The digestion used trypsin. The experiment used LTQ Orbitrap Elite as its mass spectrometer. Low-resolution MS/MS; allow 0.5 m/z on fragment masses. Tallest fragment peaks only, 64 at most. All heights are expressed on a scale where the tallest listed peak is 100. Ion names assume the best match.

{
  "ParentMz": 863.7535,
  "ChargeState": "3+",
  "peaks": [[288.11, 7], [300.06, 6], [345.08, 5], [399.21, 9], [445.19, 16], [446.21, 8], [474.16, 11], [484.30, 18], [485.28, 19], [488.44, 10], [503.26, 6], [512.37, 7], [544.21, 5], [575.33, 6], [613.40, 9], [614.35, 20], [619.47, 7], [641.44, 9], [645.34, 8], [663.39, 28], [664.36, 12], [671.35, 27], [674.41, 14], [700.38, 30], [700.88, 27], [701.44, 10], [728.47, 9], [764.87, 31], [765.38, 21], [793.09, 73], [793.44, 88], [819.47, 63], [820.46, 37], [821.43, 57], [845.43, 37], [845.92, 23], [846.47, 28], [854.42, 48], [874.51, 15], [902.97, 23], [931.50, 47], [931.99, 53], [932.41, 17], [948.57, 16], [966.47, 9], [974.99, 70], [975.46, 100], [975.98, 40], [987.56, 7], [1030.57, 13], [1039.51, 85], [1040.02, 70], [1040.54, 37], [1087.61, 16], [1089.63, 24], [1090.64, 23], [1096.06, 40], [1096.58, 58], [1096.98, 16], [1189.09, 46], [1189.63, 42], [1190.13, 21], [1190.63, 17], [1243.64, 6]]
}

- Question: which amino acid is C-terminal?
  Arginine (R).

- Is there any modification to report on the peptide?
  No modifications to list.

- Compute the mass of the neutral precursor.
  The expression (m/z − 1.00728) × 3 evaluates to 2588.239 Da.

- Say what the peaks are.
  y5++ at 288.11; y6++ at 345.08; b3+ at 399.21; a4+ at 484.30; b4+ at 512.37; y5+ at 575.33; a5+ at 613.40; y11++ at 614.35; b5+ at 641.44; y6-NH3+ at 671.35; y13++ or a6+ at 700.38; b6+ at 728.47; y14++ at 764.87; y21+++ at 793.44; y15++ at 821.43; y16++ at 902.97; y17++ at 931.50; b8+ at 948.57; y18++ at 974.99; y19-H2O++ at 1030.57; y19++ at 1039.51; y20++ at 1096.06; y21++ at 1189.09

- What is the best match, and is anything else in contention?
  VLWLESGYLEGDDTDAHIDTLAR
Certainty: 99%

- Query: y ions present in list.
  y5, y6, y11, y14, y15, y16, y17, y18, y19, y20 and y21.

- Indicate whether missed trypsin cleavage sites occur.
  Zero.